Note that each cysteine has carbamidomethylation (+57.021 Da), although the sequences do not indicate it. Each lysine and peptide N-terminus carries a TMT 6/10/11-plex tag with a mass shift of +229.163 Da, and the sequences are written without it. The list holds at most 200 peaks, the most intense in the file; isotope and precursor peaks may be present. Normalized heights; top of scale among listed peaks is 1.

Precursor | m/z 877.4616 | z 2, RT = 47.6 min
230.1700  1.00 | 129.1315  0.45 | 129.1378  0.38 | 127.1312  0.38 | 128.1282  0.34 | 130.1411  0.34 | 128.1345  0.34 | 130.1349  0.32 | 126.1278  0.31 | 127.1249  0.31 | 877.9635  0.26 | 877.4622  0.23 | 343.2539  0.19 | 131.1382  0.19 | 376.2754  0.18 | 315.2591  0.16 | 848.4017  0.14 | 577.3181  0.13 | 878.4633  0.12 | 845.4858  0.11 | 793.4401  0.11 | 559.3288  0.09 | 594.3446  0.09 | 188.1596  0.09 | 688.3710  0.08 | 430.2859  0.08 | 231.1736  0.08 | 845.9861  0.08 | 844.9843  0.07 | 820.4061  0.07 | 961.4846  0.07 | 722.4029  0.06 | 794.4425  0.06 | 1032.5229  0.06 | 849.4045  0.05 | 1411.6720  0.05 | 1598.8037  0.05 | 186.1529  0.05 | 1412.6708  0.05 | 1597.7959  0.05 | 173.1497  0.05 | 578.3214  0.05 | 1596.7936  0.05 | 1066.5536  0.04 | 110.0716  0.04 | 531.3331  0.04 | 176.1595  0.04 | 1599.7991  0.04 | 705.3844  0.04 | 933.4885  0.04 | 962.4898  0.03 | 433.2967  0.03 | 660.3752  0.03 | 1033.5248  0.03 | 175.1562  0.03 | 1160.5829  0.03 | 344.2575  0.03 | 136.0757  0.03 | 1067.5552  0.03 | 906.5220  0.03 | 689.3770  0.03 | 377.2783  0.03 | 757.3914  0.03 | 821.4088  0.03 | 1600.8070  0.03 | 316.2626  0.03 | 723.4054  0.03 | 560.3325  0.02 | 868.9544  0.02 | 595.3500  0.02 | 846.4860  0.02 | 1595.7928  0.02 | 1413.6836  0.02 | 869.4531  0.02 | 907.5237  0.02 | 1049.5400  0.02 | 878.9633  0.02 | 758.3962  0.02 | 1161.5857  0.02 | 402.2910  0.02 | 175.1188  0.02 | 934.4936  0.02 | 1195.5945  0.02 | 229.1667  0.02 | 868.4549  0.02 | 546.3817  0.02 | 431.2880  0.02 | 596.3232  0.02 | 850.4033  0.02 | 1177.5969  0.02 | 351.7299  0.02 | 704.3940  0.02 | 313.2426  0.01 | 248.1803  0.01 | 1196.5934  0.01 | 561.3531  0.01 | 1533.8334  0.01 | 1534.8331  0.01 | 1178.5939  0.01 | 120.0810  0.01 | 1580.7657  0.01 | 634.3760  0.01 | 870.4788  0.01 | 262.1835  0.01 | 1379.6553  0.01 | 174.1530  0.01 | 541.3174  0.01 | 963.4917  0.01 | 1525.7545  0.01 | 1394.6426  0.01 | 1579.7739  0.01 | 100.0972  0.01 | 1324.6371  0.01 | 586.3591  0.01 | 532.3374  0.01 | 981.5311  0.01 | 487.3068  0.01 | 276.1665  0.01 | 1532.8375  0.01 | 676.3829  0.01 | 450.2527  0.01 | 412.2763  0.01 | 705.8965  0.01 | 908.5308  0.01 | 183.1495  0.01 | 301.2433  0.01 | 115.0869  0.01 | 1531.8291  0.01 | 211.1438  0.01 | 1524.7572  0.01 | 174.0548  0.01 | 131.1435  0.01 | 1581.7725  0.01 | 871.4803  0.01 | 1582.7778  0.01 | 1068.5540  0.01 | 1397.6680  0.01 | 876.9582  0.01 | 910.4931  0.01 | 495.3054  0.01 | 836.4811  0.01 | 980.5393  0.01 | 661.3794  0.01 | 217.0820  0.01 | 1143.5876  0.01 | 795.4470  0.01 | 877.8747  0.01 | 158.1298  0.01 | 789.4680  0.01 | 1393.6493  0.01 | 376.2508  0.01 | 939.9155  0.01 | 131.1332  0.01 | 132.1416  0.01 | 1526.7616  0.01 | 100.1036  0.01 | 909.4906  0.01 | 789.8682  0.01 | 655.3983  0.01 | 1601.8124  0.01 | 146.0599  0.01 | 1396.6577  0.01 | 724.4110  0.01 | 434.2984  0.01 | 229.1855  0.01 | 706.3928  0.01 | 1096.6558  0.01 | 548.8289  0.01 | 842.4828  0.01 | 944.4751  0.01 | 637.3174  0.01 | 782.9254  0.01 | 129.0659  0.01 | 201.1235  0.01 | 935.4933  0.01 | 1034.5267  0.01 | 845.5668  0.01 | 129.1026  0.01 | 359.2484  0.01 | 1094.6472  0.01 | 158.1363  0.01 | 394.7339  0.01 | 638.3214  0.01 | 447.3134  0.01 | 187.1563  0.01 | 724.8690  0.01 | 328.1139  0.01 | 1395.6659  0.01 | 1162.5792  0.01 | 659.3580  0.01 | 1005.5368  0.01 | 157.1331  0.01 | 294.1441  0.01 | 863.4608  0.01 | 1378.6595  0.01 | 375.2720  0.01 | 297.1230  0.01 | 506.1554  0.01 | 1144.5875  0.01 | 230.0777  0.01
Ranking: {"ISEECIAQW[Dioxidation]K": "high, 90%"}
PTMs: dioxidation on W9 | Calculated monoisotopic mass: 1752.9122 Da | Precursor error: -2.0 ppm | Matched intensity: 82% | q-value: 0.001 | Protein: Tyrosine--tRNA ligase, cytoplasmic (Yars1, Q91WQ3) | Residues: 497-506 | Species: Mus musculus | Precursor neutral mass: 1752.909 Da | Order taken from the database: none
Peaks accounted for: 230.1700 cleaved tag, 129.1315 reporter, 129.1378 reporter, 127.1312 reporter, 128.1282 reporter, 130.1411 reporter, 128.1345 reporter, 130.1349 reporter, 126.1278 reporter, 127.1249 reporter, 877.9635 prec++ M+1, 877.4622 prec++, 343.2539 b1, 131.1382 reporter, 376.2754 y1, 315.2591 a1, 848.4017 b5, 577.3181 y2-NH3, 878.4633 prec++ M+2, 793.4401 y4, 559.3288 b3, 594.3446 y2, 688.3710 b4, 430.2859 b2, 231.1736 cleaved tag M+1, 820.4061 a5, 961.4846 b6, 722.4029 y3, 794.4425 y4 M+1, 1032.5229 b7, 849.4045 b5 M+1, 1411.6720 y9, 1412.6708 y9 M+1, 578.3214 y2-NH3 M+1, 1066.5536 y6, 531.3331 a3, 933.4885 a6, 962.4898 b6 M+1, 660.3752 a4, 1033.5248 b7 M+1, 1160.5829 b8, 344.2575 b1 M+1, 1067.5552 y6 M+1, 906.5220 y5, 689.3770 b4 M+1, 377.2783 y1 M+1, 821.4088 a5 M+1, 316.2626 a1 M+1, 723.4054 y3 M+1, 560.3325 b3 M+1, 868.9544 prec-NH3++, 595.3500 y2 M+1, 1413.6836 y9 M+2, 869.4531 prec-NH3++ M+1, 907.5237 y5 M+1, 878.9633 prec++ M+3, 1161.5857 b8 M+1, 402.2910 a2, 934.4936 a6 M+1, 1195.5945 y7, 868.4549 prec-H2O++, 431.2880 b2 M+1, 850.4033 b5 M+2, 1177.5969 y7-H2O, 704.3940 y3-H2O, 1196.5934 y7 M+1, 1178.5939 y7-H2O M+1, 541.3174 b3-H2O, 963.4917 b6 M+2, 1394.6426 y9-NH3, 1324.6371 y8, 532.3374 a3 M+1, 412.2763 b2-H2O, 908.5308 y5 M+2, 131.1435 reporter, 1068.5540 y6 M+2, 661.3794 a4 M+1, 217.0820 SE internal, 795.4470 y4 M+2, 1393.6493 y9-H2O, 131.1332 reporter, 132.1416 reporter M+1, 724.4110 y3 M+2, 935.4933 a6 M+2, 1034.5267 b7 M+2, 359.2484 y1-NH3, 1162.5792 b8 M+2, 1378.6595 b9, 506.1554 SEEC internal

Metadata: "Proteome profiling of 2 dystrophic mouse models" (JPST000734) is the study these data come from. The sample was taken from Mus musculus. The sample: strain: C57BL/6 background; material: tibialis anterior muscle; health: mixed: healthy and Duchenne muscular dystrophy models; multiplexed genotypes: wild type, mdx, mdx52 (3 mice each); fraction: IEF fraction 50. Proteolysis: trypsin. The mass spectrometer used was Q Exactive, with HCD as the fragmentation method.